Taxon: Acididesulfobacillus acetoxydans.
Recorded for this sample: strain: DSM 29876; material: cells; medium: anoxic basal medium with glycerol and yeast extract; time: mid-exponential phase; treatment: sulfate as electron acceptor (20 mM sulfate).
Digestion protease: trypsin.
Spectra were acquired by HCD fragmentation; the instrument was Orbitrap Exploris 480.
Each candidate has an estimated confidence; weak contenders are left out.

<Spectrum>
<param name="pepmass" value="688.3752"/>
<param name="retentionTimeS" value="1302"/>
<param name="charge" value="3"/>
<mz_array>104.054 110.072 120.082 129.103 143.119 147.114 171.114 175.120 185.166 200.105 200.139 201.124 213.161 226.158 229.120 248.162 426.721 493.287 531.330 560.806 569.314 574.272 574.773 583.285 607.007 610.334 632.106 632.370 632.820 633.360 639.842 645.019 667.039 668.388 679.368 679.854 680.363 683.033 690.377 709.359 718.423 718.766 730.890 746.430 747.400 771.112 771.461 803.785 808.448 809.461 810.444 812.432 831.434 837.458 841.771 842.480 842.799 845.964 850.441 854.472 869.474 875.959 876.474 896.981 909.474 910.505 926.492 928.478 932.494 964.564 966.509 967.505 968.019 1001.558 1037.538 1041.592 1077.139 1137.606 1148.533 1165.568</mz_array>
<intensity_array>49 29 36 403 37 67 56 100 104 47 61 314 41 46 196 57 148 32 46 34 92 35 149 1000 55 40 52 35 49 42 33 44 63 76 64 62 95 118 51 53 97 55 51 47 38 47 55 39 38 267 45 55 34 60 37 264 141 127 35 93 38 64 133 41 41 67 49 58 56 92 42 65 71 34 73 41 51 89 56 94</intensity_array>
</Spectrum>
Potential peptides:
1. KAAGLEELNPSVWHKEVR: 0.90
Mods: none; Formula: C92H147N27O27; Bonds covered: 9 of 17; Protein: CRISPR associated protein Cas6 (DEACI_0128, A0A8S0W543); Species: Acididesulfobacillus acetoxydans; Precursor neutral mass: 2062.104 Da; Residues whose order the peaks leave open: G4-E6, E7-N9, P10-V12, K15-V17
Assignments: y1 = 175.120; y4 = 531.330; y5 = 668.388; y6 = 854.472; y9 = 1137.606; y9 2+ = 569.314; y12 2+ = 747.400; y15 2+ = 896.981; y16 2+ = 932.494; y17 2+ = 968.019; b2 = 200.139; b9 = 926.492; y6-NH3 = 837.458; y9-NH3 2+ = 560.806; b9-NH3 = 909.474; immonium H = 110.072